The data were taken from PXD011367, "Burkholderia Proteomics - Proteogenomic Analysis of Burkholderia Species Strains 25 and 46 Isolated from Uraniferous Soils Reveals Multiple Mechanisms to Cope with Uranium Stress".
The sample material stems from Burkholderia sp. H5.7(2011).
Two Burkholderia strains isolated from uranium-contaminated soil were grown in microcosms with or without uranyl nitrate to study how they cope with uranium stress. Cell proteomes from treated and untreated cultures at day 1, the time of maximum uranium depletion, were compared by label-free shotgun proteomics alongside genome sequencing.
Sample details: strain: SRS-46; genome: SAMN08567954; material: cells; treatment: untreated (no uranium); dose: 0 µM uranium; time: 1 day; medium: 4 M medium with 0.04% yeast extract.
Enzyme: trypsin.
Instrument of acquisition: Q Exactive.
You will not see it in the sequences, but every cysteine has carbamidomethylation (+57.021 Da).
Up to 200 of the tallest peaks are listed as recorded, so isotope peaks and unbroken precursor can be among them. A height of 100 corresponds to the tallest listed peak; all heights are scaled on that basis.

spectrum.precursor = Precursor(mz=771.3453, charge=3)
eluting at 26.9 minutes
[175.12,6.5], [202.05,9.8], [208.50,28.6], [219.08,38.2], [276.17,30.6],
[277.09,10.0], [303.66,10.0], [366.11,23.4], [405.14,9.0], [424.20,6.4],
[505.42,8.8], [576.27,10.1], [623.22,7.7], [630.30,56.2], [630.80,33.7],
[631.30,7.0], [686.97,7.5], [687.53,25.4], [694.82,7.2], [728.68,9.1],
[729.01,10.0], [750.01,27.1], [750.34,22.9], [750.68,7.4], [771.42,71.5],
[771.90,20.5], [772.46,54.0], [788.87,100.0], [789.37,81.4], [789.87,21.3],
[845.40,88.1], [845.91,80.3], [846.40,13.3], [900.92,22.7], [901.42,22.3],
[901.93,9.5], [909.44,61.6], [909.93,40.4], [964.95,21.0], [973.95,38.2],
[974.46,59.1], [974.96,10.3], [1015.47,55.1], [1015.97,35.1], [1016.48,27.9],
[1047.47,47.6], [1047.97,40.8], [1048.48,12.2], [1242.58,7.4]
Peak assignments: 788.87 is y(14)++, 845.40 is y(15)++, 789.37 is y(14)++ iso1, 845.91 is y(15)++ iso1, 909.44 is y(16)++, 974.46 is y(17)++ iso1, 630.30 is y(11)++, 1015.47 is y(18)-CH4SO++, 1047.47 is y(18)++, 1047.97 is y(18)++ iso1, 909.93 is y(16)++ iso1, 973.95 is y(17)++, 219.08 is b(2), 1015.97 is y(18)-CH4SO++ iso1, 630.80 is y(11)++ iso1, 276.17 is y(2), 750.01 is precursor-CH4SO+++, 366.11 is b(3), 750.34 is precursor-CH4SO+++ iso1, 900.92 is y(16)-NH3++, 901.42 is y(16)-NH3++ iso1, 789.87 is y(14)++ iso2, 964.95 is y(17)-H2O++, 1048.48 is y(18)++ iso2, 974.96 is y(17)++ iso2, 576.27 is y(5), 277.09 is internal M[+15.9949]E, 901.93 is y(16)-NH3++ iso2, 405.14 is internal M[+15.9949]EQ, 623.22 is b(5), 750.68 is precursor-CH4SO+++ iso2, 1242.58 is y(11)-NH3, 694.82 is y(12)++, 175.12 is y(1)
Candidates:
* AM[+15.9949]M[+15.9949]EQLSTEPVTDRDGNETR [99%]
Formula: C90H150N28O39S2
Error: +3.6 ppm
Explained intensity: 79%
Precursor neutral mass: 2311.014 Da
Order taken from the database: A1-M2, S7-T8, P10-D15, G16-E18